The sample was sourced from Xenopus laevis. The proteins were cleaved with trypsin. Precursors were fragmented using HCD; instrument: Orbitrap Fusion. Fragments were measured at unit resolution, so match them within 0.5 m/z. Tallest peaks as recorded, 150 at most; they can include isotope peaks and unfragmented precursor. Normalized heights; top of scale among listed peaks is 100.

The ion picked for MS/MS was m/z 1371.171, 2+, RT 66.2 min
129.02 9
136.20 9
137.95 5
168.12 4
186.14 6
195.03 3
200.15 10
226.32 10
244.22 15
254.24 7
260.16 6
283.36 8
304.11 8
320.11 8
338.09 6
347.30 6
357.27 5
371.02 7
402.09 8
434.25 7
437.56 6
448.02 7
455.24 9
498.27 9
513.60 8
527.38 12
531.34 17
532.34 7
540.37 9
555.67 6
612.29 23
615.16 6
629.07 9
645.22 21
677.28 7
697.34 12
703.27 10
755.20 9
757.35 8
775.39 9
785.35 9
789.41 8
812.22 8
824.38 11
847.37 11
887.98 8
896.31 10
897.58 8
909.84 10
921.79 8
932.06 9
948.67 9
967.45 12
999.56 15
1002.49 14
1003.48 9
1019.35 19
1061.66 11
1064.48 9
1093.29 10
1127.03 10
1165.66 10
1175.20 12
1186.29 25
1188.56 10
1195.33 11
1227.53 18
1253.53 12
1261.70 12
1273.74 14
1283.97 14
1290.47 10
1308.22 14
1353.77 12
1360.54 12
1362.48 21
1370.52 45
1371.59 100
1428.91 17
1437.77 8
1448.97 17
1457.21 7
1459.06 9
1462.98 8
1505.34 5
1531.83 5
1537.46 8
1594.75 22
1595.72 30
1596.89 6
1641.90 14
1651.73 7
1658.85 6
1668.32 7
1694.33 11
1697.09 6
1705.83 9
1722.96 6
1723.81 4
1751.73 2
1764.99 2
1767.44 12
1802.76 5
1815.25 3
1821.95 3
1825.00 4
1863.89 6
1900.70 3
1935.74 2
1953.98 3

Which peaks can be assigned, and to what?
129.02: y(1)-H2O; 136.20: Y immonium; 200.15: b(2); 260.16: y(2); 347.30: y(3); 402.09: b(4); 434.25: y(4); 498.27: b(5)-H2O; 531.34: y(5); 532.34: y(5) isotope; 612.29: b(6)-NH3; 629.07: b(6); 645.22: y(6); 677.28: y(12)++; 775.39: b(7)-NH3; 1002.49: b(9)-NH3; 1003.48: b(9)-NH3 isotope; 1019.35: b(9); 1061.66: y(10); 1227.53: b(11)-NH3; 1353.77: y(12); 1362.48: prec-H2O++; 1594.75: y(15); 1722.96: y(16); 1723.81: y(16) isotope; 1764.99: b(16)-NH3; 1821.95: y(17)

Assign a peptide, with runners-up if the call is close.
QATTNLYQVQPGSEYTDLSNPSSLK
Estimated confidence: 98%
Runners-up: none found

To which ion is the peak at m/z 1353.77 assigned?
The peak at m/z 1353.77 comes from y(12), that is, the last 12 residues (EYTDLSNPSSLK), charge 1+.

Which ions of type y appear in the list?
y2, y3, y4, y5, y6, y10, y12, y15, y16 and y17.

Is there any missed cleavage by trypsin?
No missed cleavages.